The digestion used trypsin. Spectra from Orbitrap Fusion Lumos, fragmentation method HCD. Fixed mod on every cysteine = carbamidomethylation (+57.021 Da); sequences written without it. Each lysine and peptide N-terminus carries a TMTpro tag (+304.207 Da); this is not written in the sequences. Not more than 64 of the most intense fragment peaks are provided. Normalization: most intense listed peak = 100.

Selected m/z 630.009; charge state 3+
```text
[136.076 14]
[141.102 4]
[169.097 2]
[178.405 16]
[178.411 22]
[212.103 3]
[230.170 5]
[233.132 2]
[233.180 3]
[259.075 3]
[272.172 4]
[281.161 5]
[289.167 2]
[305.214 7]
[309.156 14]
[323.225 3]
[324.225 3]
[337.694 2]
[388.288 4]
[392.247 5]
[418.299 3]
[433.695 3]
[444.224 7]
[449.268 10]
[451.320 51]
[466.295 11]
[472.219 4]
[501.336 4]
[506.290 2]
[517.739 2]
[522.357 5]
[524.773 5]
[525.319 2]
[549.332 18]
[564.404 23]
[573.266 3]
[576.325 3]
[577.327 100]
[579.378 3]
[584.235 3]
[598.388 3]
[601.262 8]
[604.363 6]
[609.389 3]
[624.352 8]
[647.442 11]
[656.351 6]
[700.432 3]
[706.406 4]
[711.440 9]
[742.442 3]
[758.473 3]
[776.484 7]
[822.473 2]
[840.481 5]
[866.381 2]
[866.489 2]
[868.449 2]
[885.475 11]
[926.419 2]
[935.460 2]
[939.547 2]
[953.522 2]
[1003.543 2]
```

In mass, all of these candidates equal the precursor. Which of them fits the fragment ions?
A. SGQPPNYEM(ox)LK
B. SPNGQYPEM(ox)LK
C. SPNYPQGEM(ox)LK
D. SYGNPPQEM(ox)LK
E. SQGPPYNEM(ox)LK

SGQPPNYEM(ox)LK, choice A. Matched b and y ions by option: 10 for A, 5 for B, 5 for C, 5 for D and 7 for E.

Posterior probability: 0.99
Explained peaks:
  136.076 imm(Y)
  212.103 PN internal
  305.214 tag ion
  309.156 PPN internal
  392.247 b1
  449.268 b2
  451.320 y1
  472.219 PPNY internal
  549.332 a3
  564.404 y2
  577.327 b3
  601.262 PPNYE internal
  624.352 y8-CH4SO(2+)
  647.442 y3-CH4SO
  656.351 y8(2+)
  711.440 y3
  776.484 y4-CH4SO
  822.473 y4-H2O
  840.481 y4
  868.449 b6-NH3
  885.475 b6
  939.547 y5-CH4SO
  1003.543 y5